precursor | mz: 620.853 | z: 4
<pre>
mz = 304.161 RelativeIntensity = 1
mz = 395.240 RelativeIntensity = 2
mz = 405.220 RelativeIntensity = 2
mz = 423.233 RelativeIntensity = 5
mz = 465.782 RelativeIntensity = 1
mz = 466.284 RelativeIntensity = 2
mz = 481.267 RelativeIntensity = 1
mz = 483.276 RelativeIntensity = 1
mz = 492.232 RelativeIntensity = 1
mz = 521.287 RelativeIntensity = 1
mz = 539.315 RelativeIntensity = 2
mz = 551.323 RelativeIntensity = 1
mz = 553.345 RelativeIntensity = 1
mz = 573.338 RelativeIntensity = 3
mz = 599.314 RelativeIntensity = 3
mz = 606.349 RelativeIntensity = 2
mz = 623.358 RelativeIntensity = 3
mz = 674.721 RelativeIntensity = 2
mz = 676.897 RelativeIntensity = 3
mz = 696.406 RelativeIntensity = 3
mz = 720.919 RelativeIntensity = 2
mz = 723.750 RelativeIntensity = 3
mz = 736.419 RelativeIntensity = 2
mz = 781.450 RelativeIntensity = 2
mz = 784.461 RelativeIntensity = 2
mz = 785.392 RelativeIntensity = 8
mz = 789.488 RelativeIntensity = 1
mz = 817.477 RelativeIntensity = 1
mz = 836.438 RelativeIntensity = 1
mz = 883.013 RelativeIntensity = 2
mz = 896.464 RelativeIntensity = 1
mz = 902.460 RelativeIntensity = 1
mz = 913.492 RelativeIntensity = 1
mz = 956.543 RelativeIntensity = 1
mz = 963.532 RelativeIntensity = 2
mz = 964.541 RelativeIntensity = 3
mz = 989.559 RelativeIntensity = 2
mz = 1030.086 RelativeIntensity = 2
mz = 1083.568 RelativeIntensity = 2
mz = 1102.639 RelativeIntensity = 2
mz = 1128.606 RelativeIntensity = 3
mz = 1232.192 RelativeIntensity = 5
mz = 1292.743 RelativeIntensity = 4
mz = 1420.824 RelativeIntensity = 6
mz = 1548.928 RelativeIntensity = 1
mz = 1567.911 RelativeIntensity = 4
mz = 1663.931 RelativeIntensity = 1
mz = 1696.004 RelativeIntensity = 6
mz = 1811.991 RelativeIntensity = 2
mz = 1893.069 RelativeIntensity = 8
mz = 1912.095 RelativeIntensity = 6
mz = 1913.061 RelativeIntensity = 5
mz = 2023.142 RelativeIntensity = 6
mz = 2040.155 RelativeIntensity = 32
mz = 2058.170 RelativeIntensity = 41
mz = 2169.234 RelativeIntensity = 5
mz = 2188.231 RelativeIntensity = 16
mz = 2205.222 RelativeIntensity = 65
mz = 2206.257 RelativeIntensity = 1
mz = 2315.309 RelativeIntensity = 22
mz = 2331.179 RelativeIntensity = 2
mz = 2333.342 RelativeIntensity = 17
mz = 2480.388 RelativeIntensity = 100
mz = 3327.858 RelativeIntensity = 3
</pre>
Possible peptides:
  FKFPGRQKIHISKKWGFTKF: 99%
Mods: none | Bonds covered: 11 of 19 | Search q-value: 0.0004 | Neutral mass: 2479.383 Da | Order not shown by the fragments: P4-K8, H10-I11, G16-K19
Identified fragments:
599.31 y5
785.39 y6
913.49 y7
521.29 y8(2+)
1128.61 y9
2058.17 y17
2205.22 y18
2333.34 y19
423.23 b3
989.56 b8
1102.64 b9
676.90 b11(2+)
1567.91 b13
784.46 b13(2+)
1696.00 b14
2315.31 b19
896.46 y7-NH3
2040.16 y17-H2O
2188.23 y18-NH3
405.22 b3-H2O
2169.23 b18-H2O
2480.39 p
2206.26 y18+i

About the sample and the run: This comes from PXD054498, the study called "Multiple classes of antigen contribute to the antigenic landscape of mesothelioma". Species sampled: Homo sapiens. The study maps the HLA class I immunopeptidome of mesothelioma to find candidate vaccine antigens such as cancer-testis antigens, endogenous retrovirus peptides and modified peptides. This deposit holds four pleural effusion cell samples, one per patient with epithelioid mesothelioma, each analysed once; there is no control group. Conditions of this sample: material: pleural effusion cells; clinical group: epithelioid malignant pleural mesothelioma; extract: HLA class I peptides (W6/32 immunoprecipitation). The experiment did not involve protease digestion of the sample. Data acquired on Bruker Daltonics timsTOF series.